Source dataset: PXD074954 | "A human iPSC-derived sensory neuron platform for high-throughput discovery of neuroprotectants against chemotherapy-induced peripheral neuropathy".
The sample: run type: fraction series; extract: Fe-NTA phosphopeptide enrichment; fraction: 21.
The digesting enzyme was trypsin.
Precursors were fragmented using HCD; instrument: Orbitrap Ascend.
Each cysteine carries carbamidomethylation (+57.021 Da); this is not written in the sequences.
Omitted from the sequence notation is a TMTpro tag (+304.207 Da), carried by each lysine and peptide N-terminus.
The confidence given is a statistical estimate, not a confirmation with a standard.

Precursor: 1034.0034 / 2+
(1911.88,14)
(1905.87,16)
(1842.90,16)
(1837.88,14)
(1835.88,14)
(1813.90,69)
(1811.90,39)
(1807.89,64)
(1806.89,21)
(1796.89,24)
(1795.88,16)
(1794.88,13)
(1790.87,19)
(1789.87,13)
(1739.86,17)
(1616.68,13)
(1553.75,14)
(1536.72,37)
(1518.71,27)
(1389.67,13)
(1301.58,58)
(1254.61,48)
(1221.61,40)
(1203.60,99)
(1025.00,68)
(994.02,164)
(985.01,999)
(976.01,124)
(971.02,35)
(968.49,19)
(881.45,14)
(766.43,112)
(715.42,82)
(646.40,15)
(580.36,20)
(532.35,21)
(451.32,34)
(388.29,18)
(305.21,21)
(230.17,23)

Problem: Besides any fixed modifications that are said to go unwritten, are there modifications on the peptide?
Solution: Yes, the peptide carries phosphorylation on S4.

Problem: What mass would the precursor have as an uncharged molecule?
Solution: It is 2065.992 Da, since (m/z − 1.00728) × 2 gives that value.

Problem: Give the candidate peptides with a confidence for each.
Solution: ARNS[Phospho]GTQSDGEEK
Probability: 0.98

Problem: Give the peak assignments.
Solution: 305.21 = tag ion; 451.32 = y1; 532.35 = b2; 580.36 = y2; 646.40 = b3; 715.42 = b4-H3PO4; 766.43 = y4; 881.45 = y5; 968.49 = y6; 985.01 = p-H3PO4++; 1025.00 = p-H2O++; 1203.60 = b9-H3PO4; 1254.61 = y9; 1301.58 = b9; 1389.67 = b11-H3PO4; 1518.71 = b12-H3PO4; 1616.68 = b12

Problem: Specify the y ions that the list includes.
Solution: y1, y2, y4, y5, y6 and y9.

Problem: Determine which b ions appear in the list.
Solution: b2, b3, b9 and b12.

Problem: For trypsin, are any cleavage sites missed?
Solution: 1 found, after R2.

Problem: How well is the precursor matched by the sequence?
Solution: The calculated m/z comes out at 1034.0036, for an error of -0.2 ppm.